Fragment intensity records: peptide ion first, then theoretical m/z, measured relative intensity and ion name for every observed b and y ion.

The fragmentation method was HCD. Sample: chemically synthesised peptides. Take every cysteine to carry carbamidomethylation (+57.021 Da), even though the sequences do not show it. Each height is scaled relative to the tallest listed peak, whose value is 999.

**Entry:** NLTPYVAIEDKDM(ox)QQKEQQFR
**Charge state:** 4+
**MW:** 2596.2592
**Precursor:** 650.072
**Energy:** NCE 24
1086.523  20 y17++ | 1004.991  50 y16++ | 955.457  80 y15++ | 919.939  40 y14++ | 863.397  40 y13++ | 828.413  30 y20+++ | 798.875  20 y12++ | 790.718  949 y19+++ | 757.035  999 y18+++ | 741.362  30 y11++
724.685  50 y17+++ | 670.330  40 y16+++ | 637.307  60 y15+++ | 619.801  30 y9++ | 613.628  10 y14+++ | 589.298  60 b5 | 329.182  110 b3 | 228.134  280 b2

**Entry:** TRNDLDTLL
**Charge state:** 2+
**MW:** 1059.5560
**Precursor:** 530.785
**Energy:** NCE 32
929.469  260 b8 | 816.385  999 b7 | 715.337  639 b6 | 600.310  170 b5 | 487.226  190 b4 | 465.238  10 b8++ | 408.696  150 b7++ | 358.172  50 b6++ | 300.659  20 b5++ | 245.186  160 y2
132.102  260 y1

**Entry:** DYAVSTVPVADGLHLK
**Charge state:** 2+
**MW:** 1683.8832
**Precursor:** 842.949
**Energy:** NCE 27
1335.763  30 y13 | 1236.695  240 y12 | 1175.558  40 b12 | 1149.663  100 y11 | 1048.615  90 y10 | 949.547  999 y9 | 833.404  30 b8 | 753.425  50 y7 | 736.351  20 b7 | 682.388  60 y6
637.283  40 b6 | 618.851  10 y12++ | 567.361  80 y5 | 536.235  30 b5 | 524.811  20 y10++ | 475.277  30 y9++ | 449.203  190 b4 | 397.256  20 y3 | 350.135  350 b3 | 279.098  130 b2
260.197  10 y2 | 147.113  20 y1

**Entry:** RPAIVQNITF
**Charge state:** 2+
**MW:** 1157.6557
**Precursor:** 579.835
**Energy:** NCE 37
993.584  20 b9 | 892.536  140 b8 | 779.452  999 b7 | 665.409  430 b6 | 537.351  350 b5 | 497.296  30 b9++ | 446.772  20 b8++ | 438.282  320 b4 | 390.230  60 b7++ | 333.208  60 b6++
325.198  40 b3 | 269.179  40 b5++ | 267.134  290 y2 | 254.161  20 b2 | 166.086  360 y1

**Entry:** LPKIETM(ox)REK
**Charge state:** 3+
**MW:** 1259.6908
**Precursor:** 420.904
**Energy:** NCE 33
1050.561  40 y8 | 922.466  360 y7 | 809.382  290 y6 | 680.340  160 y5 | 579.292  50 y4 | 574.311  999 y9++ | 525.784  639 y8++ | 461.737  410 y7++ | 452.323  20 b4 | 432.257  60 y3
415.228  10 b7++ | 405.195  60 y6++ | 340.673  70 y5++ | 339.239  250 b3 | 276.155  20 y2 | 211.144  60 b2 | 147.113  60 y1

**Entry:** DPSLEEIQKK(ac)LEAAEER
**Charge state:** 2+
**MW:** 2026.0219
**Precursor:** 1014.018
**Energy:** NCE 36
1614.833  400 y13 | 1485.791  370 y12 | 1356.748  559 y11 | 1243.664  999 y10 | 1210.631  90 b10 | 1115.605  989 y9 | 987.511  779 y8 | 956.505  420 y16++ | 907.978  80 y15++ | 864.462  80 y14++
817.405  569 y7 | 784.372  110 b7 | 704.321  380 y6 | 671.288  569 b6 | 575.278  509 y5 | 542.246  420 b5 | 504.241  100 y4 | 304.162  380 y2 | 300.119  609 b3 | 213.087  270 b2
175.119  509 y1

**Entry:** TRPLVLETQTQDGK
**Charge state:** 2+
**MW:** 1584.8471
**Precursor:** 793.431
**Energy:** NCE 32
1439.749  160 b13 | 1382.727  849 b12 | 1328.706  450 y12 | 1267.700  330 b11 | 1231.653  20 y11 | 1139.642  290 b10 | 1118.569  90 y10 | 1038.594  450 b9 | 1019.500  200 y9 | 910.536  250 b8
906.416  140 y8 | 809.488  609 b7 | 777.374  260 y7 | 742.907  30 y13++ | 680.445  320 b6 | 676.326  80 y6 | 664.856  70 y12++ | 570.325  60 b10++ | 567.361  420 b5 | 548.267  320 y5
468.293  100 b4 | 455.771  50 b8++ | 447.220  190 y4 | 405.248  40 b7++ | 319.161  579 y3 | 258.156  500 b2 | 204.134  999 y2 | 147.113  200 y1

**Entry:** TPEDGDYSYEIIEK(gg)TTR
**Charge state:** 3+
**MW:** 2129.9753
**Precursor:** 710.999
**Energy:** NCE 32
1353.701  30 y10 | 1270.511  50 b11 | 1266.669  70 y9 | 1157.427  240 b10 | 1103.605  230 y8 | 1028.384  90 b9 | 974.563  450 y7 | 865.321  180 b8 | 861.479  999 y6 | 778.289  110 b7
748.395  979 y5 | 619.352  430 y4 | 615.226  150 b6 | 500.199  10 b5 | 487.785  20 y7++ | 443.177  50 b4 | 431.243  100 y6++ | 377.214  180 y3 | 374.701  30 y5++ | 328.150  30 b3
310.180  10 y4++ | 276.167  80 y2 | 199.108  90 b2 | 175.119  110 y1

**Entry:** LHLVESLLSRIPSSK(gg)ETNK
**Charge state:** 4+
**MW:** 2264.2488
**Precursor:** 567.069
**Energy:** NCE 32
907.448  110 y7 | 901.984  120 y15++ | 837.463  160 y14++ | 820.416  90 y6 | 793.947  190 y13++ | 792.461  120 b7 | 737.405  999 y12++ | 733.384  110 y5 | 680.863  769 y11++ | 679.377  450 b6
637.347  60 y10++ | 631.385  80 b11++ | 592.345  140 b5 | 574.843  110 b10++ | 529.634  50 y13+++ | 491.246  140 y4 | 463.303  150 b4 | 454.228  90 y7++ | 410.712  50 y6++ | 364.234  280 b3
362.203  110 y3 | 340.192  60 b6++ | 261.156  260 y2 | 251.150  390 b2 | 147.113  300 y1

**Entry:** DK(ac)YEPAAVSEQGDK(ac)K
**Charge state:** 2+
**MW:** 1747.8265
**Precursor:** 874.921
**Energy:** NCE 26
1463.701  140 y13 | 1300.638  180 y12 | 1171.595  999 y11 | 1074.543  40 y10 | 1003.505  110 y9 | 932.468  130 y8 | 916.441  70 b8 | 833.400  240 y7 | 817.373  60 b7 | 746.368  40 y6
732.354  10 y13++ | 650.823  10 y12++ | 617.325  40 y5 | 586.301  120 y11++ | 578.246  200 b4 | 489.267  50 y4 | 449.203  360 b3 | 317.218  50 y2 | 286.140  519 b2 | 147.113  10 y1

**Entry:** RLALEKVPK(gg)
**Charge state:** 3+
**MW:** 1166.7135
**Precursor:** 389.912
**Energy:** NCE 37
810.520  230 b7 | 711.451  959 b6 | 583.356  999 b5 | 454.314  589 b4 | 405.763  300 b7++ | 358.208  350 y2 | 356.229  30 b6++ | 341.230  659 b3 | 270.192  150 b2 | 261.156  230 y1

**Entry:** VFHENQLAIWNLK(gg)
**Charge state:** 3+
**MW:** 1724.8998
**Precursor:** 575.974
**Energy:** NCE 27
1052.552  380 b9 | 971.567  60 y7 | 939.468  879 b8 | 868.431  320 b7 | 858.483  539 y6 | 787.446  539 y5 | 755.347  999 b6 | 733.383  50 b12++ | 674.362  739 y4 | 627.289  110 b5
619.819  40 b10++ | 526.780  40 b9++ | 513.246  40 b4 | 488.283  410 y3 | 470.238  210 b8++ | 434.719  270 b7++ | 394.227  110 y5++ | 384.203  40 b3 | 378.177  420 b6++ | 374.240  549 y2
337.685  60 y4++ | 314.148  30 b5++ | 261.156  629 y1

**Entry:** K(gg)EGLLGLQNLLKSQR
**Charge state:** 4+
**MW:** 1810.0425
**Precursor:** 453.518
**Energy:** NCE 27
986.574  20 y8 | 858.516  50 y7 | 744.473  30 y6 | 720.438  20 y13++ | 712.399  70 b6 | 655.377  30 b5 | 635.385  260 y11++ | 631.389  80 y5 | 578.844  999 y10++ | 550.333  130 y9++
542.293  390 b4 | 518.305  60 y4 | 493.791  200 y8++ | 429.761  50 y7++ | 429.209  110 b3 | 423.926  70 y11+++ | 390.210  70 y3 | 372.188  30 b2 | 367.224  20 y9+++ | 175.119  20 y1